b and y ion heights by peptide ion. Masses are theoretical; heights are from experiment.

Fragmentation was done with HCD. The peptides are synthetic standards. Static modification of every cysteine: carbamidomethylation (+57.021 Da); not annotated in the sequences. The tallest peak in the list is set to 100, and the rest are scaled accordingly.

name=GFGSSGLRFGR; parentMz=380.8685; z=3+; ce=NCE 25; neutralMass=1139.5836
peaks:
mz 205.097 abund 4 b2
mz 396.727 abund 2 y7(2+)
mz 440.243 abund 6 y8(2+)
mz 468.754 abund 100 y9(2+)

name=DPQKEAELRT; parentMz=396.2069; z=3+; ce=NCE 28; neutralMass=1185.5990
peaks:
mz 120.066 abund 9 y1
mz 195.129 abund 2 y3(2+)
mz 213.087 abund 13 b2
mz 276.167 abund 15 y2
mz 295.169 abund 7 y5(2+)
mz 299.645 abund 9 b5(2+)
mz 335.164 abund 4 b6(2+)
mz 341.146 abund 4 b3
mz 389.251 abund 100 y3
mz 423.738 abund 33 y7(2+)
mz 469.241 abund 9 b4
mz 487.767 abund 26 y8(2+)
mz 518.293 abund 78 y4
mz 536.293 abund 35 y9(2+)
mz 589.330 abund 52 y5
mz 598.283 abund 7 b5
mz 669.320 abund 4 b6
mz 718.373 abund 37 y6
mz 846.468 abund 9 y7

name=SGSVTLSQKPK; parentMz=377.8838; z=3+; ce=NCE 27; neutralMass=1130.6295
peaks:
mz 145.061 abund 50 b2
mz 147.113 abund 19 y1
mz 232.093 abund 15 b3
mz 244.166 abund 40 y2
mz 294.179 abund 7 y5(2+)
mz 350.721 abund 12 y6(2+)
mz 372.261 abund 20 y3
mz 401.245 abund 40 y7(2+)
mz 432.209 abund 5 b5
mz 450.779 abund 13 y8(2+)
mz 494.295 abund 12 y9(2+)
mz 500.319 abund 16 y4
mz 522.806 abund 23 y10(2+)
mz 587.351 abund 100 y5
mz 700.435 abund 43 y6
mz 801.483 abund 69 y7

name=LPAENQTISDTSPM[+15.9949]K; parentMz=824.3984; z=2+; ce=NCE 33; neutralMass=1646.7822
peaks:
mz 147.113 abund 14 y1
mz 211.144 abund 37 b2
mz 282.181 abund 23 b3
mz 294.148 abund 13 y2
mz 391.201 abund 100 y3
mz 411.224 abund 21 b4
mz 478.233 abund 16 y4
mz 525.267 abund 15 b5
mz 579.281 abund 32 y5
mz 653.325 abund 13 b6
mz 694.308 abund 10 y6
mz 719.330 abund 11 y13(2+)
mz 754.373 abund 14 b7
mz 767.856 abund 47 y14(2+)
mz 781.340 abund 33 y7
mz 867.457 abund 10 b8
mz 894.424 abund 21 y8
mz 954.489 abund 3 b9
mz 995.471 abund 30 y9
mz 1069.516 abund 9 b10
mz 1123.530 abund 5 y10
mz 1170.564 abund 2 b11
mz 1237.573 abund 18 y11
mz 1257.596 abund 3 b12
mz 1366.615 abund 10 y12
mz 1437.653 abund 12 y13

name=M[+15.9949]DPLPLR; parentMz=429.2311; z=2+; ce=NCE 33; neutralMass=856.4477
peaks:
mz 175.119 abund 19 y1
mz 263.070 abund 14 b2
mz 288.203 abund 3 y2
mz 298.200 abund 7 y5(2+)
mz 360.122 abund 4 b3
mz 385.256 abund 46 y3
mz 498.340 abund 12 y4
mz 595.393 abund 100 y5
mz 710.420 abund 4 y6

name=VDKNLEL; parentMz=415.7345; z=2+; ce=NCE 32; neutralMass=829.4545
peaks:
mz 132.102 abund 100 y1
mz 215.103 abund 19 b2
mz 261.145 abund 6 y2
mz 343.198 abund 8 b3
mz 457.241 abund 29 b4
mz 570.325 abund 24 b5
mz 616.366 abund 22 y5
mz 699.367 abund 13 b6
mz 731.393 abund 39 y6

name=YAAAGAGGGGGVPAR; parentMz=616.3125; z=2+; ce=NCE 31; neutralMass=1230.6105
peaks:
mz 175.119 abund 4 y1
mz 235.108 abund 51 b2
mz 306.145 abund 55 b3
mz 343.209 abund 27 y3
mz 364.196 abund 1 y9(2+)
mz 377.182 abund 7 b4
mz 399.714 abund 2 y10(2+)
mz 428.225 abund 4 y11(2+)
mz 434.203 abund 10 b5
mz 442.277 abund 2 y4
mz 463.744 abund 6 y12(2+)
mz 499.262 abund 5 y13(2+)
mz 505.241 abund 5 b6
mz 534.781 abund 1 y14(2+)
mz 556.320 abund 8 y6
mz 562.262 abund 1 b7
mz 613.342 abund 17 y7
mz 670.363 abund 28 y8
mz 727.385 abund 100 y9
mz 798.422 abund 32 y10
mz 855.443 abund 97 y11
mz 926.480 abund 43 y12
mz 997.517 abund 29 y13
mz 1068.554 abund 4 y14

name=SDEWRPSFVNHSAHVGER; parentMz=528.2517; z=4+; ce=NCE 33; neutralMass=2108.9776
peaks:
mz 175.119 abund 23 y1
mz 203.066 abund 46 b2
mz 230.629 abund 3 y4(2+)
mz 299.159 abund 13 y5(2+)
mz 332.109 abund 7 b3
mz 337.648 abund 4 b5(2+)
mz 361.183 abund 35 y3
mz 369.188 abund 5 y10(3+)
mz 378.193 abund 17 y7(2+)
mz 446.723 abund 39 y8(2+)
mz 447.222 abund 12 y12(3+)
mz 460.251 abund 32 y4
mz 479.573 abund 4 y13(3+)
mz 503.744 abund 23 y9(2+)
mz 531.606 abund 21 y14(3+)
mz 553.279 abund 14 y10(2+)
mz 593.633 abund 79 y15(3+)
mz 597.310 abund 38 y5
mz 626.813 abund 8 y11(2+)
mz 636.647 abund 100 y16(3+)
mz 668.347 abund 53 y6
mz 670.329 abund 12 y12(2+)
mz 674.989 abund 54 y17(3+)
mz 678.310 abund 10 b11(2+)
mz 718.855 abund 23 y13(2+)
mz 721.826 abund 3 b12(2+)
mz 755.379 abund 60 y7
mz 858.374 abund 7 b7
mz 892.438 abund 13 y8
mz 1005.442 abund 10 b8
mz 1006.481 abund 11 y9
mz 1104.511 abund 3 b9

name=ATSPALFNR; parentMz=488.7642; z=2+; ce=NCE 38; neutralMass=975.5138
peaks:
mz 173.092 abund 13 b2
mz 175.119 abund 22 y1
mz 289.162 abund 10 y2
mz 359.206 abund 49 y6(2+)
mz 402.722 abund 2 y7(2+)
mz 436.230 abund 52 y3
mz 549.314 abund 88 y4
mz 620.352 abund 100 y5
mz 717.404 abund 79 y6
mz 804.436 abund 34 y7
mz 905.484 abund 1 y8

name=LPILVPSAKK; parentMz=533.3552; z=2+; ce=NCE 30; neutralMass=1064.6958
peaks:
mz 147.113 abund 8 y1
mz 211.144 abund 31 b2
mz 275.208 abund 2 y2
mz 324.228 abund 21 b3
mz 428.287 abund 3 y8(2+)
mz 433.277 abund 2 y4
mz 437.312 abund 9 b4
mz 476.813 abund 100 y9(2+)
mz 530.330 abund 41 y5
mz 536.381 abund 7 b5
mz 629.398 abund 22 y6
mz 742.482 abund 43 y7
mz 791.503 abund 1 b8
mz 855.566 abund 27 y8
mz 952.619 abund 8 y9

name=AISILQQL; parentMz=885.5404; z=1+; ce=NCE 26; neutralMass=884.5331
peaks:
mz 260.160 abund 48 y2
mz 385.245 abund 100 b4
mz 388.219 abund 59 y3
mz 498.329 abund 87 b5
mz 501.303 abund 49 y4
mz 626.387 abund 84 b6
mz 754.446 abund 97 b7

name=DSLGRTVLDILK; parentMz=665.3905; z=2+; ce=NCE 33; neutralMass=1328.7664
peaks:
mz 147.113 abund 35 y1
mz 203.066 abund 3 b2
mz 260.197 abund 27 y2
mz 373.281 abund 16 y3
mz 421.740 abund 2 b8(2+)
mz 479.254 abund 9 b9(2+)
mz 488.308 abund 4 y4
mz 529.273 abund 2 b5
mz 535.796 abund 2 b10(2+)
mz 601.392 abund 2 y5
mz 607.877 abund 18 y11(2+)
mz 630.321 abund 1 b6
mz 729.389 abund 6 b7
mz 801.508 abund 2 y7
mz 842.473 abund 12 b8
mz 957.500 abund 100 b9
mz 1014.631 abund 1 y9
mz 1070.584 abund 43 b10
mz 1183.668 abund 23 b11

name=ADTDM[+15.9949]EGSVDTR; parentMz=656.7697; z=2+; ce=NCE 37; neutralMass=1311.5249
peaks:
mz 175.119 abund 7 y1
mz 187.071 abund 13 b2
mz 276.167 abund 100 y2
mz 288.119 abund 3 b3
mz 391.194 abund 11 y3
mz 403.146 abund 4 b4
mz 455.700 abund 2 y8(2+)
mz 490.262 abund 5 y4
mz 550.181 abund 1 b5
mz 577.294 abund 10 y5
mz 634.315 abund 46 y6
mz 763.358 abund 27 y7
mz 910.393 abund 6 y8
mz 1025.420 abund 4 y9